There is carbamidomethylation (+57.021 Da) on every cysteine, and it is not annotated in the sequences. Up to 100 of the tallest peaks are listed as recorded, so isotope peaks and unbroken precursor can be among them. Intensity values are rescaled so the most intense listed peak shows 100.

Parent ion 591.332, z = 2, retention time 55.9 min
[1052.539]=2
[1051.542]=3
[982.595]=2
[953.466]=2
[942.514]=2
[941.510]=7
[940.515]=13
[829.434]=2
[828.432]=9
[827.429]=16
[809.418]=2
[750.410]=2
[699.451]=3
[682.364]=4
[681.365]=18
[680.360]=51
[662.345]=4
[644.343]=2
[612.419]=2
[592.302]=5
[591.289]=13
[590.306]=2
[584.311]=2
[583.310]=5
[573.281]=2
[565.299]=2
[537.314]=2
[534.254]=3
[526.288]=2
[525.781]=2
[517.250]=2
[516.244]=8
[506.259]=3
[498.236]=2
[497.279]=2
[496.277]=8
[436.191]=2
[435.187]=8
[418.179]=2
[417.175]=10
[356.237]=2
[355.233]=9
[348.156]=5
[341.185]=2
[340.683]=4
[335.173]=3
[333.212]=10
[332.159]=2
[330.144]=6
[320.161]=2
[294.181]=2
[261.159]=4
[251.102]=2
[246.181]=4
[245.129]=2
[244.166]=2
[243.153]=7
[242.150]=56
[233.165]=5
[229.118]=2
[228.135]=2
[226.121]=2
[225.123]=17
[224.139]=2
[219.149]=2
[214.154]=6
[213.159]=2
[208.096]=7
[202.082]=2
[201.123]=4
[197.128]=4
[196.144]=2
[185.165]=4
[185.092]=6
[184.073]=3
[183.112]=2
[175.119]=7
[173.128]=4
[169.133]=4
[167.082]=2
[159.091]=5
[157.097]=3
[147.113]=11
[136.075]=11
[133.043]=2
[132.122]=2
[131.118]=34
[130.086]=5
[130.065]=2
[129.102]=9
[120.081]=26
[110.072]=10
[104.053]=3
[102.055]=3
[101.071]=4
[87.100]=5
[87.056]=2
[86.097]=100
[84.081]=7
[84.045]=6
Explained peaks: [(86.097, "immonium L/I"), (242.150, "b2"), (680.360, "y6"), (120.081, "immonium F"), (681.365, "y6 13C"), (225.123, "b2-NH3"), (827.429, "y7"), (940.515, "y8"), (136.075, "immonium Y"), (147.113, "y1"), (333.212, "y3"), (828.432, "y7 13C"), (355.233, "b3"), (129.102, "y1-H2O"), (435.187, "internal PSYS"), (496.277, "y4"), (941.510, "y8 13C"), (84.081, "immonium K-NH3"), (243.153, "b2 13C"), (84.045, "immonium Q-NH3"), (214.154, "a2"), (330.144, "internal PSY-H2O"), (185.092, "internal PS"), (87.100, "immonium L/I 13C"), (233.165, "internal LF-CO"), (583.310, "y5"), (348.156, "internal PSY"), (130.086, "y1-NH3"), (682.364, "y6 13C2"), (662.345, "y6-H2O"), (340.683, "y6++"), (101.071, "immonium Q"), (246.181, "y2"), (261.159, "internal LF"), (1051.542, "y9-NH3"), (534.254, "internal PSYSV"), (157.097, "internal PS-CO"), (332.159, "internal FPS"), (525.781, "y9-H2O++"), (829.434, "y7 13C2"), (565.299, "y5-H2O"), (167.082, "internal PS-H2O"), (436.191, "internal PSYS 13C"), (584.311, "y5 13C"), (497.279, "y4 13C"), (1052.539, "y9-NH3 13C"), (809.418, "y7-H2O"), (224.139, "b2-H2O"), (251.102, "internal SY"), (356.237, "b3 13C"), (341.185, "y6++ 13C"), (942.514, "y8 13C2"), (245.129, "internal FP")]
Call: LQLFPSYSVK (99%)
Molecular formula: C57H88N12O15 | Explained intensity: 73% | Backbone bonds with an ion: 8 of 9 | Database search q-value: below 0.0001 | Residues whose order the peaks leave open: L1-Q2

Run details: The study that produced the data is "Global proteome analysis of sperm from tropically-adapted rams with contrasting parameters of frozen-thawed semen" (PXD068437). The specimen is from Ovis aries. Protein cleavage by trypsin. Which instrument? Q Exactive Plus.